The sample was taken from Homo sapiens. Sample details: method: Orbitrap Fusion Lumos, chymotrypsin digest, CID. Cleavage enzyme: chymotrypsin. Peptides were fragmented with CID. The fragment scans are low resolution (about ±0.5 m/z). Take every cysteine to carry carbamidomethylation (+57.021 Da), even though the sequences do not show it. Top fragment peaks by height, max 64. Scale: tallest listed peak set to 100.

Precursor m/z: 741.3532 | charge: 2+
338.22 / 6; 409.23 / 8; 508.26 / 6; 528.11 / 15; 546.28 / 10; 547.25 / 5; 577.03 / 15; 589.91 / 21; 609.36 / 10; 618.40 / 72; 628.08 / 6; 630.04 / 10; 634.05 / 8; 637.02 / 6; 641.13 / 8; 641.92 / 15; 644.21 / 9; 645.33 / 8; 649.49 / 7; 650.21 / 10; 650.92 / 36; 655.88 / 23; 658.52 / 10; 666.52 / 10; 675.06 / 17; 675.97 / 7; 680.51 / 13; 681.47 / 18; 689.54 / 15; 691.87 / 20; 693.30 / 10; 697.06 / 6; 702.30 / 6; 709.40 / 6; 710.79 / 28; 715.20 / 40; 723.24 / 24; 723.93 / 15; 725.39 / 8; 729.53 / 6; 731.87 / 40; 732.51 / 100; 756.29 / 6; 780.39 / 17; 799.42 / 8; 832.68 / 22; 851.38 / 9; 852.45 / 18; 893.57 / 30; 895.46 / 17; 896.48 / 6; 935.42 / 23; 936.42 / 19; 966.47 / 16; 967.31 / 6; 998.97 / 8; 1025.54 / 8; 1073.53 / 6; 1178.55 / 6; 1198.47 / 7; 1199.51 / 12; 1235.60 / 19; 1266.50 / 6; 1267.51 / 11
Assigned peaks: {"precursor-H2O 2+": 732.51, "y12 2+ or y5-H2O": 618.40, "b13 2+": 650.92, "y11 2+": 589.91, "y13 2+": 691.87, "y12": 1235.60, "y8": 895.46, "y7": 780.39, "y9": 966.47, "y6": 693.30, "y3": 409.23, "b7": 702.30, "y4": 508.26, "y11": 1178.55, "y8 M+1": 896.48, "y2": 338.22, "b11": 1073.53, "y9 M+1": 967.31}
Call: VFGPDAN(+0.98)SGQVARY
ID confidence: high, 99%
Modifications: deamidation on N7
Molecular formula: C65H96N18O22
Monoisotopic mass: 1480.6947 Da
Precursor mass error: -1.9 ppm
Cleavages seen: 11 of 13
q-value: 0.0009
From protein: Collagen alpha-1(XVIII) chain (COL18A1, P39060)
Protein's organism: Homo sapiens
Observed mass: 1480.692 Da
Order taken from the database: P4-D5, G9-Q10